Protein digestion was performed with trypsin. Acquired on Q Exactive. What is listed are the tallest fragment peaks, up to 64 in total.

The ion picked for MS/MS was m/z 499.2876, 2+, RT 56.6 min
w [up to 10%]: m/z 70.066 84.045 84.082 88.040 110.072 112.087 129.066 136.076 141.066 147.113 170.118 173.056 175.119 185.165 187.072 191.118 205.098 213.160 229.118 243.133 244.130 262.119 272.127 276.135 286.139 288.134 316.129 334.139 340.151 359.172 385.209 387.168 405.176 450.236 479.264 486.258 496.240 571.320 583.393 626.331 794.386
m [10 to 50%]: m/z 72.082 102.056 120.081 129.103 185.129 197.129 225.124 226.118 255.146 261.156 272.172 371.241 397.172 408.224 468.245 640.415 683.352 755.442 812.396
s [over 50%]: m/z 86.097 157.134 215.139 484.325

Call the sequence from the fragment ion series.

Precursor at m/z 499.2876 and 2+, hence neutral mass 996.561 Da.

y series, reading in from the C-terminus, initial value water plus a proton (19.018):
y1 175.119: +156.101 = R
y2 272.172: +97.053 = P
y3 371.241: +99.069 = V
y4 484.325: +113.084 = L/I
y5 583.393: +99.068 = V
y6 640.415: +57.022 = G
y7 755.442: +115.027 = D
Beyond the last y ion, up to the whole peptide (MH+): 242.13 = a gap that could be E + L/I, or K + N

Sequence with mass gaps: (242.13 Da)DGVLVPR. Mass does not tell L from I, so L stands for either.

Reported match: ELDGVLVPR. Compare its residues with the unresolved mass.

242.13 = EL (calculated 242.127)
Calculated mass 996.560 Da; observed 996.561 Da.

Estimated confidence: very strong
Explained peaks: [(175.12, "y1"), (272.17, "y2"), (371.24, "y3"), (484.33, "y4"), (583.39, "y5"), (640.42, "y6"), (755.44, "y7"), (243.13, "b2"), (255.15, "y2-NH3"), (225.12, "b2-H2O"), (340.15, "b3-H2O"), (397.17, "b4-H2O"), (496.24, "b5-H2O"), (102.06, "a1"), (215.14, "a2"), (173.06, "int(DG)"), (185.17, "int(VL-CO)"), (197.13, "int(VP)"), (213.16, "int(VL)"), (229.12, "int(LD)"), (272.13, "int(DGV)"), (286.14, "int(LDG)"), (385.21, "int(LDGV)"), (70.07, "imm(P)"), (72.08, "imm(V)"), (84.05, "imm(E-H2O)"), (86.10, "imm(L/I)"), (88.04, "imm(D)"), (112.09, "imm(R-NH3)")]
Likely also present: AIEGFAFNK, 2+, precursor 498.76. Ions: y1 147.11, b2 185.13, y2 261.16, y3 408.22, y4 479.26, y5 626.33, y6 683.35, y7 812.40